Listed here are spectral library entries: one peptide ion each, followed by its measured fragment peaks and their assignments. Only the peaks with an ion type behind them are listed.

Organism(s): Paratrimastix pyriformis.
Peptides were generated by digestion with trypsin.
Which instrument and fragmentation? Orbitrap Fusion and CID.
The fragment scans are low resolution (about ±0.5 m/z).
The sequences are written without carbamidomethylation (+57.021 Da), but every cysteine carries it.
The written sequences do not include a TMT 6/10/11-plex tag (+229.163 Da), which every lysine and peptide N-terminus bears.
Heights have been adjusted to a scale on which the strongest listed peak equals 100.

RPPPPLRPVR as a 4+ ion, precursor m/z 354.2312
175.21 25 y_1
186.23 11 y_3(2+)
193.71 35 b_1(2+)
290.92 59 b_3(2+)
339.52 80 b_4(2+)
343.93 79 y_9(3+)
348.73 70 b_7(3+)
369.48 100 y_6(2+)
371.23 52 y_3
372.16 15 y_3 M+1
386.23 19 b_1
414.10 32 b_9(3+)
418.09 91 y_7(2+)
444.59 41 b_6(2+)
466.52 71 y_8(2+)
515.16 69 y_9(2+)
Estimated confidence: 98%